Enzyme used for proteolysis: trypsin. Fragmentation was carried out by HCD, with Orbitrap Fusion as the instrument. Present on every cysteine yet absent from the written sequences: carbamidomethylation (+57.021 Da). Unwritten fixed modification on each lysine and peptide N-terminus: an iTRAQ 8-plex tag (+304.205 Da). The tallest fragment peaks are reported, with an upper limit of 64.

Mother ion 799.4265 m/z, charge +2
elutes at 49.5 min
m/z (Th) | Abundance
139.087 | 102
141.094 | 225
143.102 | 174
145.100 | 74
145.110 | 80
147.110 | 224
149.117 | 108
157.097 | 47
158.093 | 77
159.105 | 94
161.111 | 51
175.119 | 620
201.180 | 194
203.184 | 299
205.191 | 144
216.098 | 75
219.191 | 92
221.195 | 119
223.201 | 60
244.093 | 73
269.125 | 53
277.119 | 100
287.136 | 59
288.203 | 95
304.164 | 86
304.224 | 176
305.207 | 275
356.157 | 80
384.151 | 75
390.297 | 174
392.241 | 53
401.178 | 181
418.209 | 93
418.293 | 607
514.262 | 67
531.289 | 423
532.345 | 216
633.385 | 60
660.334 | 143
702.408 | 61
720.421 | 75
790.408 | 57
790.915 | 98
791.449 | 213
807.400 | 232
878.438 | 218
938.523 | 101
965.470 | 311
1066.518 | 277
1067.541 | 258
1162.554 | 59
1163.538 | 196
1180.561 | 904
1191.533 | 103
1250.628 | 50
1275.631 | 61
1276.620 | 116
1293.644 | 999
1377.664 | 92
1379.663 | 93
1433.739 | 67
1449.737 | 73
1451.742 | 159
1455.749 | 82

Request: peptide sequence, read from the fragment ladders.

Precursor: m/z 799.4265; charge: 2+; neutral mass: 1596.838 Da.

In the y series, reading runs from the C-terminus and begins at water plus a proton (19.018):
y1 175.119: +156.101 = R
y2 304.164: +129.045 = E
y3 418.209: +114.045 = N
y4 531.289: +113.080 = L/I
y5 660.334: +129.045 = E
y6 807.400: +147.066 = F
y7 878.438: +71.038 = A
y8 965.470: +87.032 = S
y9 1066.518: +101.048 = T
y10 1180.561: +114.043 = N
Between the last y ion and the whole peptide (MH+): 417.28 = L/I with the terminal +304.21

b ladder as read from the N-terminus, with a proton (1.007) as the base:
b1 418.293: +417.286 = L/I with the terminal +304.21
b2 532.345: +114.052 = N
b3 633.385: +101.040 = T
b4 720.421: +87.036 = S
b5 791.449: +71.028 = A
b6 938.523: +147.074 = F

The matching sequence is INTSAFELNER, which has a calculated mass of 1596.841 Da. The mass differences alone cannot distinguish L from I.

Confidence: firm, 99%
What each peak is:
y10+: 1180.561
y1+: 175.119
b1+: 418.293
y4+: 531.289
y8+: 965.470
y9+: 1066.518
y6+: 807.400
y7+: 878.438
b2+: 532.345
b5+: 791.449
y10-NH3+: 1163.538
y3-NH3+: 401.178
a1+: 390.297
y5+: 660.334
b6+: 938.523
internal FE: 277.119
parent-NH3++: 790.915
y3+: 418.209
y2+: 304.164
y1-NH3+: 158.093
internal NT: 216.098
b4+: 720.421
internal NE: 244.093
y4-NH3+: 514.262
b4-H2O+: 702.408
b3+: 633.385
y10-H2O+: 1162.554
y2-NH3+: 287.136